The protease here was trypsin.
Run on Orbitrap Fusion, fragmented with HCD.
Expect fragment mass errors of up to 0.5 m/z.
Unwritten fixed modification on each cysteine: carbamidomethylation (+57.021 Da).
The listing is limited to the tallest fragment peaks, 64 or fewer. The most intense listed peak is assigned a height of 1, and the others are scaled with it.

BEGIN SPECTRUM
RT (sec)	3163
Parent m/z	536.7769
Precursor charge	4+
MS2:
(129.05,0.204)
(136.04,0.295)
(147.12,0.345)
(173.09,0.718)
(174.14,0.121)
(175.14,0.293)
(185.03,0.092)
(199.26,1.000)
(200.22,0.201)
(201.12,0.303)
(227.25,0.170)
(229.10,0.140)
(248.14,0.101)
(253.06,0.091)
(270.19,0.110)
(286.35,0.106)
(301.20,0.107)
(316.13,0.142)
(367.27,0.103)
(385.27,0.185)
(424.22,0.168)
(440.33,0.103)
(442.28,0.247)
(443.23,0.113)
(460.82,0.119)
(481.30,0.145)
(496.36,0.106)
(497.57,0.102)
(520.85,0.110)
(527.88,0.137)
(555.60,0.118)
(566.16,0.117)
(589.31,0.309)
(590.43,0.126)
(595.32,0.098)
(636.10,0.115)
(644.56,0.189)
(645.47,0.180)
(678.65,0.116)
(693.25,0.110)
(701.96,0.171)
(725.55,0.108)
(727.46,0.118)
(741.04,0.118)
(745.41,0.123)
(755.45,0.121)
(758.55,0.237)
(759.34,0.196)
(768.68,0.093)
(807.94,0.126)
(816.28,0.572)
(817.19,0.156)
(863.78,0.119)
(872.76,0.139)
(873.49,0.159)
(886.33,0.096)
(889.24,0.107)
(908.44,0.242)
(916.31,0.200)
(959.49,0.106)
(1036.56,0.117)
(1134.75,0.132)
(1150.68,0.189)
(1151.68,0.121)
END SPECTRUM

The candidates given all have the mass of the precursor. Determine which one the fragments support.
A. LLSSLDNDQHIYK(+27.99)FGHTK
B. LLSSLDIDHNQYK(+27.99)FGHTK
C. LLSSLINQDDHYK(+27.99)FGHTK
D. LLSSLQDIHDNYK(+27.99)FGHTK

Option B: LLSSLDIDHNQYK(+27.99)FGHTK. Matches among the b and y ions: 14 for A, 19 for B, 16 for C and 13 for D.

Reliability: high
Matched peaks: 136.04 Imm-Y, 147.12 y1, 199.26 a2, 201.12 b4^2, 227.25 b2, 248.14 y2, 367.27 y3-H2O, 385.27 y3, 442.28 y4, 496.36 b5-H2O, 589.31 y5, 590.43 y5 isotope, 644.56 y10^2, 701.96 y11^2, 727.46 y6-H2O, 745.41 y6, 758.55 y12^2, 816.28 y13^2, 872.76 y14^2, 908.44 y7, 916.31 y15^2, 959.49 y16^2, 1036.56 y8, 1150.68 y9, 1151.68 y9 isotope